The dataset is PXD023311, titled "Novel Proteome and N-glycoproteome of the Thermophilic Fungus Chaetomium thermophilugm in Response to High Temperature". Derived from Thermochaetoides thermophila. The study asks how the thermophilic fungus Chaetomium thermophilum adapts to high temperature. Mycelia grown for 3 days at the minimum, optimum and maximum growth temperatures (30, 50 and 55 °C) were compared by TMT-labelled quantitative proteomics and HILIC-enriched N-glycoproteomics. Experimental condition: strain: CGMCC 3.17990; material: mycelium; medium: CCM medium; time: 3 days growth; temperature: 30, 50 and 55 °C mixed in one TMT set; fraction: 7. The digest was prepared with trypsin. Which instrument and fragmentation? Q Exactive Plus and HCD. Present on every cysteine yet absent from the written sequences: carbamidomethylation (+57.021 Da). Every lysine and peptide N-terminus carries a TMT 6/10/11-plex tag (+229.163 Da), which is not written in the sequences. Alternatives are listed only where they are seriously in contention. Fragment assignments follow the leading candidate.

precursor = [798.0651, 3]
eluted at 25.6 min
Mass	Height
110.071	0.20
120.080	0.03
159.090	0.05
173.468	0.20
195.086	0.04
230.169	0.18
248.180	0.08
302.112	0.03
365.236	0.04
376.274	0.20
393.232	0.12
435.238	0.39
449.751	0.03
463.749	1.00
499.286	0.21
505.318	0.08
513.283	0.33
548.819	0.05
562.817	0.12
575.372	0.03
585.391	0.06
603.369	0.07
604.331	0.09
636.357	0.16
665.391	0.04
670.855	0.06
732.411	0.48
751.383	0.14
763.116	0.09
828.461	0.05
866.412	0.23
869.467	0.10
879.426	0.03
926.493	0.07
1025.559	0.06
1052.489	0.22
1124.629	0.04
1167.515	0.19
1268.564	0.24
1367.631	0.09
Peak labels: y1 (376.274), y2 (505.318), y3 (636.357), y4 (751.383), y5 (866.412), y6 (1052.489), y7 (1167.515), y8 (1268.564), y9 (1367.631), b1 (393.232), b3 (603.369), b4 (732.411), b5 (869.467), b5^2 (435.238), b6 (926.493), b6^2 (463.749), b7 (1025.559), b7^2 (513.283), b8 (1124.629), b8^2 (562.817), b10^2 (670.855), b9-H2O^2 (604.331), a1 (365.236), a3 (575.372), internal-HG (195.086), internal-N[Deamidated]W (302.112), H immonium (110.071), W immonium (159.090), intact tag (230.169)
Rank 1: YPIEHGVVTN[Deamidated]WDDMEK
Estimated confidence: high
Mods: deamidation on N10; Mass error: -3.7 ppm; Backbone bonds with an ion: 14 of 15; Source protein: Actin (CTHT_0062070, G0SE15); Organism: Chaetomium thermophilum; Order taken from the database: P2-I3